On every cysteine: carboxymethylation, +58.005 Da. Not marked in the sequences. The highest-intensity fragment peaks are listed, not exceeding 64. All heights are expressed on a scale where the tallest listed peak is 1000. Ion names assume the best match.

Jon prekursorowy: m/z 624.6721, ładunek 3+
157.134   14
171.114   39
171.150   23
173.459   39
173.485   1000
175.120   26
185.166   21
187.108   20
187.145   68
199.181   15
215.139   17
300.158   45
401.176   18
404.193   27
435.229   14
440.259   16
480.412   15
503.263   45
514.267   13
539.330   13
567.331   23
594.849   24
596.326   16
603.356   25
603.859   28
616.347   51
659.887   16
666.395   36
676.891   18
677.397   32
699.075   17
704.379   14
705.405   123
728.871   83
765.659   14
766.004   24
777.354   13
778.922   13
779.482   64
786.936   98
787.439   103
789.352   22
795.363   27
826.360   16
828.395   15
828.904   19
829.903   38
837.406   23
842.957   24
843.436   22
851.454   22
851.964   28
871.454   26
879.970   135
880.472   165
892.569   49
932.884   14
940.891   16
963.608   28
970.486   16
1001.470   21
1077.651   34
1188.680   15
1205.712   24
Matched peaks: 880.472 (y15++ M+1) | 879.970 (y15++) | 705.405 (y12++) | 787.439 (y13++ M+1) | 786.936 (y13++) | 779.482 (y6) | 892.569 (y7) | 300.158 (b3) | 171.114 (b2) | 666.395 (y5) | 1077.651 (y9) | 603.859 (y10++ M+1) | 851.964 (y14++ M+1) | 963.608 (y8) | 795.363 (b7) | 871.454 (y15-NH3++) | 603.356 (y10++) | 594.849 (y10-NH3++) | 1205.712 (y10) | 567.331 (y4) | 851.454 (y14++) | 676.891 (y11++) | 1188.680 (y10-NH3) | 539.330 (y9++) | 777.354 (b7-H2O)
Sequence: LGEYGFQNALIVRYTK
Assignment confidence: secure, 99%
Chemical formula: C87H134N22O24
Share of listed intensity explained: 39%
Cleavages seen: 12 of 15
Neutral mass: 1870.994 Da
Order not fixed by the main ion series: R13-K16

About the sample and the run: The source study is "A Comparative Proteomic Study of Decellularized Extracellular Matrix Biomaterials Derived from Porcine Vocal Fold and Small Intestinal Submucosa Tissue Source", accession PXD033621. The sample was sourced from Sus scrofa. Digestion enzyme: trypsin. Instrument used: Orbitrap Fusion.